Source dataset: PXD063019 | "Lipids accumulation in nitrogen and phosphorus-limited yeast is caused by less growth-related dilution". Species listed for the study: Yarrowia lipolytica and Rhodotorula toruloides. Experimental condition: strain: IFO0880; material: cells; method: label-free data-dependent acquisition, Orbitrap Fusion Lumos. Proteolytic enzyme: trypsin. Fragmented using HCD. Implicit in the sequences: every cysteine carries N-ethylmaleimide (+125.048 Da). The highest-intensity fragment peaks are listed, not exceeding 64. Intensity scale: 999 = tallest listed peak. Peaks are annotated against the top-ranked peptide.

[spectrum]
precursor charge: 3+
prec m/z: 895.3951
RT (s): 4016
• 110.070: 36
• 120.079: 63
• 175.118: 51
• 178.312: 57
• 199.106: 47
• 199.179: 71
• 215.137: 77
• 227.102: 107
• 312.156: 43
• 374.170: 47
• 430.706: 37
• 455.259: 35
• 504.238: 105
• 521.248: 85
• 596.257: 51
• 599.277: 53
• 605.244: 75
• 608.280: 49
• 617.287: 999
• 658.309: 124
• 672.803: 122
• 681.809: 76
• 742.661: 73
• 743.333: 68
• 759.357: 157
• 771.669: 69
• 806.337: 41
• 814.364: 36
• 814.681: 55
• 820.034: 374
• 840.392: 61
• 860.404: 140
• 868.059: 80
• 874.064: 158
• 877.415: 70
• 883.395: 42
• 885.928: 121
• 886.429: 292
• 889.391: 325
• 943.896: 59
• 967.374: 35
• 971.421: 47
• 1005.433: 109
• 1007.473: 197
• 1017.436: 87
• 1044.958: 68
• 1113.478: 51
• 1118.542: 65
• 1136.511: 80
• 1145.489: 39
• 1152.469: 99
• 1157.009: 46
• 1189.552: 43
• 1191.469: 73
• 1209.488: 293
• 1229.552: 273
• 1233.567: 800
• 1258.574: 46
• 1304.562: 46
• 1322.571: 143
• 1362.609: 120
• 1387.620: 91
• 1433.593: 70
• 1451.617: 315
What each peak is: y1 +R (175.12); y4 +NTM (521.25); y5 +H (658.31); y6 +T (759.36); y7 +T (860.40); y7^2 (430.71); y8 +F (1007.47); y8^2 (504.24); y9 +E (1136.51); y10 +P (1233.57); y10^2 (617.29); y11 +E (1362.61); y11^2 (681.81); y14^2 +FGL (840.39); y16^2 +M[Oxidation]D (971.42); y17^2 +F (1044.96); y18^2 +H (1113.48); y19^2 +S (1157.01); y19^3 (771.67); b5 (596.26); b6 +F (743.33); b9 +M[Oxidation]DF (1152.47); b10 +G (1209.49); b10^2 (605.24); b11 +L (1322.57); b12 +E (1451.62); y10-H2O^2 (608.28); y11-H2O^2 (672.80); b10-CH4SO (1145.49); b10-H2O (1191.47); b11-CH4SO (1258.57); b11-H2O (1304.56); b12-CH4SO (1387.62); b12-H2O (1433.59); a2 (215.14); p-CH4SO^3 (874.06); p-H2O^3 (889.39); int(EP-CO) (199.11); int(EP) (227.10); int(PEF) (374.17); imm. H (110.07); imm. F (120.08)
ID: EIESHFM[Oxidation]DFGLEPEFTTHNTMR
Conf.: almost certain, 99%
Calculated monoisotopic mass: 2683.1683 Da
Matched intensity: 73%
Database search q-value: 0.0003
Neutral mass: 2683.163 Da
Residues the ladder does not order: E1-E3, M7-D8, N19-M21